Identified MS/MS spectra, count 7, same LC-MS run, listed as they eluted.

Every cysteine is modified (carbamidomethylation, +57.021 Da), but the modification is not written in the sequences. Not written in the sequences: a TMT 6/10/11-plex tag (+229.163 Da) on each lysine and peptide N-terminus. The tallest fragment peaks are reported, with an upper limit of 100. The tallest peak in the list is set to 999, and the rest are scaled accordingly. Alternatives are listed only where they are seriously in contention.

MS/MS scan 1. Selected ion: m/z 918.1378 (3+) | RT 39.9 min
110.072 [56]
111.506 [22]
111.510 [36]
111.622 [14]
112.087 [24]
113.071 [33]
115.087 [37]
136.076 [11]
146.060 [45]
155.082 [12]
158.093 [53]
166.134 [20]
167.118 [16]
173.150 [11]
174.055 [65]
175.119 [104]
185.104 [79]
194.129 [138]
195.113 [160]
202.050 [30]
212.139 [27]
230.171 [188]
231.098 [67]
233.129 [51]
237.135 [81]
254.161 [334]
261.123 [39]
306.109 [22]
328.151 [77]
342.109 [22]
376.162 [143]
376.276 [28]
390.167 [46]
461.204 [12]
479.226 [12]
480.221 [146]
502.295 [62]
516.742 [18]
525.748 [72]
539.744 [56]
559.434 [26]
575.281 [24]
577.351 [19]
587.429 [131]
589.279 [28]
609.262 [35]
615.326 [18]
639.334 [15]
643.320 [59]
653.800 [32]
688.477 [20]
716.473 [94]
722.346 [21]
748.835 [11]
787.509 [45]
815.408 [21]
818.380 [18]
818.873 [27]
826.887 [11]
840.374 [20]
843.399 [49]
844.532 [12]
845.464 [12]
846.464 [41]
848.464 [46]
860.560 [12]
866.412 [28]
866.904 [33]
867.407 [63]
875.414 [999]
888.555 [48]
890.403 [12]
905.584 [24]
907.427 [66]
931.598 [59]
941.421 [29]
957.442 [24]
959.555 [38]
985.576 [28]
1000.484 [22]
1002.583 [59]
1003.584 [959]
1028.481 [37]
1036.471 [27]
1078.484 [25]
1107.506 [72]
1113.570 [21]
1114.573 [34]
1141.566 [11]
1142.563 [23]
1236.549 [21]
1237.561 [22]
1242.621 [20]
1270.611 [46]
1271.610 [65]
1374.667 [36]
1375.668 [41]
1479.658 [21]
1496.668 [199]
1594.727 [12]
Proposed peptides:
#1 KEATDPRPYEAENAIESW(diox)R, 0.90
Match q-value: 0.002
Source protein: F-actin-capping protein subunit alpha-2 (Capza2, P47754)
Location: 103-121
Annotated peaks: 112.09 [imm R-NH3] | 136.08 [imm Y] | 158.09 [y1-NH3] | 175.12 [y1] | 230.17 [intact tag] | 233.13 [internal PY-CO] | 254.16 [internal PR] | 261.12 [internal PY] | 306.11 [internal SW(diox)] | 376.16 [y2-NH3] | 390.17 [internal PYE] | 461.20 [internal PYEA] | 480.22 [y3] | 502.30 [b5^2] | 559.43 [a1] | 587.43 [b1] | 609.26 [y4] | 643.32 [internal PRPYE] | 688.48 [a2] | 716.47 [b2] | 722.35 [y5] | 748.84 [y12^2] | 787.51 [b3] | 818.38 [y13-NH3^2] | 826.89 [y13^2] | 860.56 [a4] | 866.41 [y14-H2O^2] | 866.90 [y14-NH3^2] | 867.41 [y14-NH3^2 M+1] | 875.41 [y14^2] | 888.56 [b4] | 890.40 [y7-NH3] | 907.43 [y7] | 985.58 [b5-H2O] | 1003.58 [b5] | 1036.47 [y8] | 1107.51 [y9] | 1236.55 [y10] | 1237.56 [y10 M+1] | 1496.67 [y12]

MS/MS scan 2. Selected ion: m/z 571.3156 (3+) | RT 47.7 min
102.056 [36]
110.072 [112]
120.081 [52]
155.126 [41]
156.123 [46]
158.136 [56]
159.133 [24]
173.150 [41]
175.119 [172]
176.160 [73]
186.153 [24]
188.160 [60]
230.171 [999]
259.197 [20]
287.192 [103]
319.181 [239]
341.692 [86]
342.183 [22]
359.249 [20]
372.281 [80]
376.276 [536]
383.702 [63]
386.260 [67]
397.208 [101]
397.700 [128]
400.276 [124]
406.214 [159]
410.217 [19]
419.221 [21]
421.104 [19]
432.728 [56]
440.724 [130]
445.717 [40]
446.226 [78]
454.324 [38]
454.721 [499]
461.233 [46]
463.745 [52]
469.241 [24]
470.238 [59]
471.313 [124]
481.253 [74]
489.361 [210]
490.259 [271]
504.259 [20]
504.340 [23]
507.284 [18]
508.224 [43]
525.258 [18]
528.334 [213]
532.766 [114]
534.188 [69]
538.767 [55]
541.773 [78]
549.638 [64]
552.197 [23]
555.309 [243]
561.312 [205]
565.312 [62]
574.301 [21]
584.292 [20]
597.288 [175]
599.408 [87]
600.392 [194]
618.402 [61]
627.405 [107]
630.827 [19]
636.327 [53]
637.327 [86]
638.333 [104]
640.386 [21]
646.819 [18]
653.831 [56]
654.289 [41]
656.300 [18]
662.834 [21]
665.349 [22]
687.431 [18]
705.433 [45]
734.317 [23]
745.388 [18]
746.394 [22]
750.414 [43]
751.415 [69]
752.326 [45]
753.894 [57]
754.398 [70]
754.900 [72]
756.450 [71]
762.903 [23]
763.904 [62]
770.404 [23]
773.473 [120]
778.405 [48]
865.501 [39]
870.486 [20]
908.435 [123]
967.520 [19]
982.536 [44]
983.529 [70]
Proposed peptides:
#1 GLAGVENVSELK and a calcium ion in place of two protons (+37.947 Da), position not fixed by the fragments, 0.90
Source protein: Glycogen phosphorylase, muscle form (Pygm, Q9WUB3)
Location: 18-29
Annotated peaks: 102.06 [imm E] | 230.17 [intact tag] | 259.20 [a1] | 287.19 [b1] | 359.25 [y1-NH3] | 372.28 [a2] | 376.28 [y1] | 400.28 [b2] | 471.31 [b3] | 489.36 [y2] | 528.33 [b4] | 565.31 [parent-H2O^3] | 584.29 [y8-NH3^2] | 599.41 [a5] | 600.39 [y3-H2O] | 618.40 [y3] | 627.41 [b5] | 687.43 [y4-H2O] | 705.43 [y4] | 908.44 [b7]

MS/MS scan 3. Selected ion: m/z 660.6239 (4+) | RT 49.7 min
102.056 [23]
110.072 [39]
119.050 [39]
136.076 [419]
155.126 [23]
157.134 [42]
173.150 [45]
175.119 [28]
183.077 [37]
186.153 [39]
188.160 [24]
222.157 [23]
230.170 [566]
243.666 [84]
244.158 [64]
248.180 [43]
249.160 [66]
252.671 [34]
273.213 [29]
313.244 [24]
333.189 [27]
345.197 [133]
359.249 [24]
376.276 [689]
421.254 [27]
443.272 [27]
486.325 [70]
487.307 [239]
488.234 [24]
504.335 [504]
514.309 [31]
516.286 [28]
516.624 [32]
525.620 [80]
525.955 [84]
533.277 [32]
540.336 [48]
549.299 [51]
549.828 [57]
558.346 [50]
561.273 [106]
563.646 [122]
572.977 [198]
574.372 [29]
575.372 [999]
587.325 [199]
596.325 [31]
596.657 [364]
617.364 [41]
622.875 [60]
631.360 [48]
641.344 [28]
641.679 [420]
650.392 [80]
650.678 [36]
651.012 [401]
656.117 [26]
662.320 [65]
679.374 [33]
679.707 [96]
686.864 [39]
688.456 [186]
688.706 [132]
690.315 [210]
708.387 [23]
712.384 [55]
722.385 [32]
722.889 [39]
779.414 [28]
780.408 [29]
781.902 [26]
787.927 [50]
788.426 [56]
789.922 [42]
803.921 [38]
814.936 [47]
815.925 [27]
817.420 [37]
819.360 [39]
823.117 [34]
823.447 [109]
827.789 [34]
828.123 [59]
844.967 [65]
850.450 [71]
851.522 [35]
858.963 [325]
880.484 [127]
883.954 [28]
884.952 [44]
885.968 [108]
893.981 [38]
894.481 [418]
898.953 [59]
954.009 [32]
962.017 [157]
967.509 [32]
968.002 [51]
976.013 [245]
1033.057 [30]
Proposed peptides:
#1 DSEEERIKEAAAYIAQK selected as M+1, 0.99
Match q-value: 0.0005
Source protein: Myomesin-1 (Myom1, Q62234)
Location: 164-180
Annotated peaks: 102.06 [imm E] | 136.08 [imm Y] | 230.17 [intact tag] | 244.16 [y2-NH3^2] | 252.67 [y2^2] | 345.20 [b1] | 359.25 [y1-NH3] | 376.28 [y1] | 486.33 [y2-H2O] | 487.31 [y2-NH3] | 488.23 [b6^2] | 504.34 [y2] | 525.62 [b9^3] | 525.96 [b9^3 M+1] | 533.28 [a3] | 549.30 [b10^3] | 558.35 [y3-NH3] | 561.27 [b3] | 572.98 [b11^3] | 575.37 [y3] | 596.66 [b12^3] | 650.39 [y13^3] | 651.01 [b13^3] | 656.12 [parent-NH3^4] | 662.32 [a4] | 688.46 [y4] | 688.71 [b14^3] | 690.32 [b4] | 712.38 [b15^3] | 779.41 [b9-NH3^2] | 787.93 [b9^2] | 788.43 [b9^2 M+1] | 814.94 [b10-NH3^2] | 819.36 [b5] | 823.45 [b10^2] | 850.45 [b11-NH3^2] | 851.52 [y5] | 858.96 [b11^2] | 885.97 [b12-NH3^2] | 894.48 [b12^2] | 967.51 [b13-NH3^2] | 976.01 [b13^2]

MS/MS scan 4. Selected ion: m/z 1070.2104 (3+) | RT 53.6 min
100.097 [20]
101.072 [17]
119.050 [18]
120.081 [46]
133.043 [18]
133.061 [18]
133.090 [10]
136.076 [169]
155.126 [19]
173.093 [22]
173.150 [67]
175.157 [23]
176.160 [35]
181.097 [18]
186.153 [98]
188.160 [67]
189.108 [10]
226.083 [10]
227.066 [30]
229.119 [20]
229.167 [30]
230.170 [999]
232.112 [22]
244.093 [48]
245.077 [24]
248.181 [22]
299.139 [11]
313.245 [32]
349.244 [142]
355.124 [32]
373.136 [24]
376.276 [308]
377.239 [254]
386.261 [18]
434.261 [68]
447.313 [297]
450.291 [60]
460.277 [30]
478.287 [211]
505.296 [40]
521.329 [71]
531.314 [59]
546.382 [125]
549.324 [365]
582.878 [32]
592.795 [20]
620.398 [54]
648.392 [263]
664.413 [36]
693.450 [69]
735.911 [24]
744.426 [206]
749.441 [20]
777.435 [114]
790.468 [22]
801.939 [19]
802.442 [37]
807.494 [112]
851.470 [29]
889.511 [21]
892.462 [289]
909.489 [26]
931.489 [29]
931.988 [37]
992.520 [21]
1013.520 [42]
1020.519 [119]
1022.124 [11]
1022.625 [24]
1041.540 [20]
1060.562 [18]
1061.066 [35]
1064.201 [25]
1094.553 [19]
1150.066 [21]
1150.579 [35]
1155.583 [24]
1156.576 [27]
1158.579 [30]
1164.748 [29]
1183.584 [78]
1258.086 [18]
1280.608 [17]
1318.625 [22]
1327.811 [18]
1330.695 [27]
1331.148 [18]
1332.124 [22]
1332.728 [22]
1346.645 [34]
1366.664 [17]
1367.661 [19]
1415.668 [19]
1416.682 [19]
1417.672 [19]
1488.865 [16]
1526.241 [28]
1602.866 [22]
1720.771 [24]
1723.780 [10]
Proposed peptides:
#1 FTAVEDQYYCVDCYKNFVAK selected as M+1, 0.99
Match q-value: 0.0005
Source protein: Four and a half LIM domains protein 1 (Fhl1, P97447)
Location: 200-219
Annotated peaks: 101.07 [imm Q] | 120.08 [imm F] | 133.04 [imm C(cam)] | 136.08 [imm Y] | 173.09 [internal TA] | 227.07 [internal ED-H2O] | 229.12 [internal VE] | 230.17 [intact tag] | 244.09 [internal DQ] | 245.08 [internal ED] | 349.24 [a1] | 355.12 [internal EDQ-H2O] | 373.14 [internal EDQ] | 376.28 [y1] | 377.24 [b1] | 447.31 [y2] | 450.29 [a2] | 460.28 [b2-H2O] | 478.29 [b2] | 521.33 [a3] | 531.31 [b3-H2O] | 546.38 [y3] | 549.32 [b3] | 582.88 [y6^2] | 620.40 [a4] | 648.39 [b4] | 664.41 [y7^2] | 693.45 [y4] | 735.91 [y8-NH3^2] | 744.43 [y8^2] | 749.44 [a5] | 777.44 [b5] | 790.47 [y5-NH3] | 801.94 [y9^2] | 802.44 [y9^2 M+1] | 807.49 [y5] | 851.47 [y10^2] | 892.46 [b6] | 931.49 [y11^2] | 931.99 [y11^2 M+1] | 992.52 [a7] | 1020.52 [b7] | 1064.20 [parent-NH3^3] | 1094.55 [y13^2] | 1150.07 [y14-NH3^2] | 1155.58 [a8] | 1158.58 [y14^2] | 1164.75 [y6] | 1183.58 [b8] | 1258.09 [b16^2] | 1280.61 [y16^2] | 1327.81 [y7] | 1346.65 [b9] | 1416.68 [b19^2] | 1602.87 [y9] | 1720.77 [b12]

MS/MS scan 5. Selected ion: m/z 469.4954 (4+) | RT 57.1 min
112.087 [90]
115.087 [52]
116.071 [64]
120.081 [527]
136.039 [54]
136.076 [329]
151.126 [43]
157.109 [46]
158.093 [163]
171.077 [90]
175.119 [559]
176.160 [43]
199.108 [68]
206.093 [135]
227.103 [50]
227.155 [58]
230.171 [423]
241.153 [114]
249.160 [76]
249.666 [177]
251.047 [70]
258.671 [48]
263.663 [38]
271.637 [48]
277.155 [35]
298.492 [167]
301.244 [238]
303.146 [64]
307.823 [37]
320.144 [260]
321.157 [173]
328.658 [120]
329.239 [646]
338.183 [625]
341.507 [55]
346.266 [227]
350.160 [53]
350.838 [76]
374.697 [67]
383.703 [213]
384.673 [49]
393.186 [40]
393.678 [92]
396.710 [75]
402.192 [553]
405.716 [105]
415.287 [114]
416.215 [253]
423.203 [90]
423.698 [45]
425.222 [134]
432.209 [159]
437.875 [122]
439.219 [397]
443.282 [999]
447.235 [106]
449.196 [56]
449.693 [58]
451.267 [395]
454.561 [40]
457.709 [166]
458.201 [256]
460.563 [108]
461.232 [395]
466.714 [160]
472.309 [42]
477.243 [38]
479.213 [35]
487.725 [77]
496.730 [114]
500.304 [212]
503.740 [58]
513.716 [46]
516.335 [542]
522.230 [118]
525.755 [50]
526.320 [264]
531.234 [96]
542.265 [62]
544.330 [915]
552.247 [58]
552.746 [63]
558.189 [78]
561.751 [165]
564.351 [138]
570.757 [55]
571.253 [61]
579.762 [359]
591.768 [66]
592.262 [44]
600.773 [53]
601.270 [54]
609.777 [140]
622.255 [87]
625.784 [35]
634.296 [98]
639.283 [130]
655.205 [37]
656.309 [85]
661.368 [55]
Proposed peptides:
#1 VNTLPEEFNLLYR, carrying a calcium ion in place of two protons (+37.947 Da) at an undetermined site, 0.90
Source protein: Popeye domain-containing protein 2 (Popdc2, Q9ES82)
Location: 101-113
Annotated peaks: 112.09 [imm R-NH3] | 120.08 [imm F] | 136.08 [imm Y] | 157.11 [y1-H2O] | 158.09 [y1-NH3] | 175.12 [y1] | 199.11 [internal PE-CO] | 227.10 [internal PE] | 230.17 [intact tag] | 249.16 [internal LY-CO] | 277.16 [internal LY] | 301.24 [a1] | 321.16 [y2-NH3] | 329.24 [b1] | 338.18 [y2] | 415.29 [a2] | 443.28 [b2] | 451.27 [y3] | 487.73 [y7-H2O^2] | 496.73 [y7^2] | 516.34 [a3] | 526.32 [b3-H2O] | 544.33 [b3] | 552.25 [y8-H2O^2] | 552.75 [y8-H2O^2 M+1] | 564.35 [y4] | 600.77 [y9-H2O^2] | 601.27 [y9-NH3^2] | 609.78 [y9^2] | 655.21 [internal PEE(ca)FN] | 661.37 [y5-NH3]

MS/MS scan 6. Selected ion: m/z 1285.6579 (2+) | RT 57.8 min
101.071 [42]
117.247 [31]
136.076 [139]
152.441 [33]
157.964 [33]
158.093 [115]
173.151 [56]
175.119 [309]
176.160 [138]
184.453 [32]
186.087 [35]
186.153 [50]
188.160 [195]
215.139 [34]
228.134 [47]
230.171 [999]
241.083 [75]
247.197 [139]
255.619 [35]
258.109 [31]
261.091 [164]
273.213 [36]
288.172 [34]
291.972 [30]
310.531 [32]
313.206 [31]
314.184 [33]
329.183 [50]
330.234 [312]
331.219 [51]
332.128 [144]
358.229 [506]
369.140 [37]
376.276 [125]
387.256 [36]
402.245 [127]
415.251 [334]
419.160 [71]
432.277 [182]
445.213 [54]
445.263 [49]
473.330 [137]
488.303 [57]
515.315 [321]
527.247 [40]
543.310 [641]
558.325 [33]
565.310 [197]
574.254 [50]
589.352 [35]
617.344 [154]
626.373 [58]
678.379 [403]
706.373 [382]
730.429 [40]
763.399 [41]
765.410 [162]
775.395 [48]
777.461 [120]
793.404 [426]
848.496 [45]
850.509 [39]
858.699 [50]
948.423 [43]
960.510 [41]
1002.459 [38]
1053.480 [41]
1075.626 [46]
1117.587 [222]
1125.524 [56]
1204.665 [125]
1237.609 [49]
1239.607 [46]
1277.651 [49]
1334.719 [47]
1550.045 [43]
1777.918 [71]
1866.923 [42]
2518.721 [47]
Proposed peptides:
#1 QGQYSPM(diox)AIEEQVAVIYAGVR, 0.90
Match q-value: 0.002
Source protein: ATP synthase F(1) complex subunit alpha, mitochondrial (Atp5f1a, Q03265)
Location: 473-493
Annotated peaks: 101.07 [imm Q] | 136.08 [imm Y] | 158.09 [y1-NH3] | 175.12 [y1] | 186.09 [internal GQ] | 228.13 [internal QV] | 230.17 [intact tag] | 258.11 [internal EQ] | 261.09 [internal PM(diox)] | 314.18 [y3-NH3] | 330.23 [a1] | 332.13 [internal PM(diox)A] | 358.23 [b1] | 387.26 [a2] | 402.25 [y4] | 415.25 [b2] | 419.16 [internal SPM(diox)A] | 445.21 [internal PM(diox)AI] | 515.32 [a3] | 543.31 [b3] | 565.31 [y5] | 574.25 [internal PM(diox)AIE] | 678.38 [a4] | 706.37 [b4] | 765.41 [a5] | 775.40 [b5-H2O] | 777.46 [y7] | 793.40 [b5] | 848.50 [y8] | 1053.48 [b7] | 1075.63 [y10] | 1204.67 [y11] | 1237.61 [b9] | 1777.92 [y16]

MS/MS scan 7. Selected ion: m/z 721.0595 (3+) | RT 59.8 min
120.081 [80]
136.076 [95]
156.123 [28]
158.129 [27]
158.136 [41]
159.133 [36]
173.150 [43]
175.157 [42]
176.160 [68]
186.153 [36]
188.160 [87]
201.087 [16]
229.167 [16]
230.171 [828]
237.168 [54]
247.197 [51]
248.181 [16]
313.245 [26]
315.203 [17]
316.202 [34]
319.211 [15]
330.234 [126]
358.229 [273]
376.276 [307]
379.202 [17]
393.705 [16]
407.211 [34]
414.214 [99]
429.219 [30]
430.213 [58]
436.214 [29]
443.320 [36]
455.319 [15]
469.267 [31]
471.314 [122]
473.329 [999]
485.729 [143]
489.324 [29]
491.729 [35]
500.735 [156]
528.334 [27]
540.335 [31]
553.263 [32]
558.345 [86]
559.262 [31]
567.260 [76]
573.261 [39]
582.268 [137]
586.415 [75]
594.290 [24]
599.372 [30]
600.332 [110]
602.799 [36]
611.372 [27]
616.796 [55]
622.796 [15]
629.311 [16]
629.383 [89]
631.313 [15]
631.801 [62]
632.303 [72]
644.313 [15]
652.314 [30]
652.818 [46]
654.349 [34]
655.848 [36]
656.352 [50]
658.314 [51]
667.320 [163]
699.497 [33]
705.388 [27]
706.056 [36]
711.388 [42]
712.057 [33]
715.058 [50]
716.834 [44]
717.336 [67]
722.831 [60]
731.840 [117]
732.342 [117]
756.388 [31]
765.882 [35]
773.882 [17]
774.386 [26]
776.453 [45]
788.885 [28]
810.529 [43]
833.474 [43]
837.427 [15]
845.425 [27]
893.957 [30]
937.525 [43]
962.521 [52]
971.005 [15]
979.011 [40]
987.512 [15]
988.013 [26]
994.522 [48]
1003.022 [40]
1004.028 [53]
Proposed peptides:
#1 QLSAFGEYVAEILPK and a calcium ion in place of two protons (+37.947 Da), position not fixed by the fragments, 0.90
Source protein: NADH dehydrogenase [ubiquinone] iron-sulfur protein 3, mitochondrial (Ndufs3, Q9DCT2)
Location: 56-70
Annotated peaks: 120.08 [imm F] | 136.08 [imm Y] | 230.17 [intact tag] | 237.17 [y2^2] | 330.23 [a1] | 358.23 [b1] | 376.28 [y1] | 443.32 [a2] | 455.32 [y2-H2O] | 469.27 [y6^2] | 471.31 [b2] | 473.33 [y2] | 540.34 [b3-H2O] | 558.35 [b3] | 586.42 [y3] | 600.33 [y8^2] | 611.37 [b4-H2O] | 629.38 [b4] | 655.85 [y9-H2O^2] | 656.35 [y9-H2O^2 M+1] | 699.50 [y4] | 715.06 [parent-H2O^3] | 776.45 [b5] | 833.47 [b6] | 837.43 [y13-NH3^2] | 893.96 [y14-NH3^2] | 937.53 [y6] | 962.52 [b7]

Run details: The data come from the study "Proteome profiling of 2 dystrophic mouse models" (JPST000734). Species of origin: Mus musculus. Conditions of this sample: strain: C57BL/6 background; material: tibialis anterior muscle; health: mixed: healthy and Duchenne muscular dystrophy models; time: 16 weeks of age; multiplexed genotypes: wild type, mdx, mdx52 (3 mice each); fraction: IEF fraction 53. Proteolysis was carried out with trypsin. Instrument = Q Exactive; fragmentation = HCD.